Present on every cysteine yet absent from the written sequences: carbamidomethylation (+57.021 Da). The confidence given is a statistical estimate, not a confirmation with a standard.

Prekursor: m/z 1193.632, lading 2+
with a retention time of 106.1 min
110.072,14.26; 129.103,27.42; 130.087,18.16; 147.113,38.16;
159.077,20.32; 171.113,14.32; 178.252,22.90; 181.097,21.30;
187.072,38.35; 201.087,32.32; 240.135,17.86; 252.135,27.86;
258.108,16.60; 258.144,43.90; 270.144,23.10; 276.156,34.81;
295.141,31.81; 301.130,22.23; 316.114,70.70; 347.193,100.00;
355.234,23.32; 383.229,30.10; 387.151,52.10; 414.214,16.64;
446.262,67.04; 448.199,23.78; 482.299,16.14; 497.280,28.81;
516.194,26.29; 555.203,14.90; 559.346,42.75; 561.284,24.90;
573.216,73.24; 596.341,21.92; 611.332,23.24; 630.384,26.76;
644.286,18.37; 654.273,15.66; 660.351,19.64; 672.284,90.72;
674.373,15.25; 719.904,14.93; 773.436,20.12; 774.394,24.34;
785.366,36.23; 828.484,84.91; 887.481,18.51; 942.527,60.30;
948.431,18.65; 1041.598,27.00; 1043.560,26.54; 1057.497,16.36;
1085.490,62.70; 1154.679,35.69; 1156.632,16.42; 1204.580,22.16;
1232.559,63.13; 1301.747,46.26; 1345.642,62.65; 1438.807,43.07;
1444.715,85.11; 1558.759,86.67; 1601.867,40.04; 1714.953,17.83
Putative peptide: DAEAEGVIYHFLVNPTALVAEK, 0.90
Elemental formula: C109H168N26O34
Explained intensity: 85%
Cleavages seen: 19 of 21
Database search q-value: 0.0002
Precursor neutral mass: 2385.249 Da
Residues the ladder does not order: D1-A2, P15-T16
What each peak is: 347.193: y3 | 672.284: b7 | 1558.759: b14 | 1444.715: b13 | 828.484: y8 | 573.216: b6 | 316.114: b3 | 446.262: y4 | 1232.559: b11 | 1085.490: b10 | 1345.642: b12 | 942.527: y9 | 387.151: b4 | 1301.747: y12 | 258.144: y2-H2O | 1438.807: y13 | 559.346: y5 | 1601.867: y14 | 187.072: b2 | 147.113: y1 | 785.366: b8 | 1154.679: y11 | 276.156: y2 | 201.087: int AE | 383.229: int PTAL | 252.135: int PTA-H2O | 129.103: y1-H2O | 1041.598: y10 | 630.384: y6 | 516.194: b5 | 561.284: int IYHF | 448.199: int YHF | 355.234: int ALVA | 270.144: int PTA | 301.130: int YH | 159.077: a2 | 948.431: b9 | 644.286: a7 | 130.087: y1-NH3 | 1714.953: y15 | 414.214: int IYH | 258.108: int AEG | 1057.497: a10 | 482.299: int PTALV | 654.273: b7-H2O | 719.904: y13^2+ | 555.203: b6-H2O | 171.113: int VA | 110.072: Imm-H

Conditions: Taxon: Moorella thermoacetica ATCC 39073. Sample conditions: strain: ATCC 39073. The enzyme used for digestion was trypsin. Data were collected with HCD fragmentation on Orbitrap Fusion Lumos.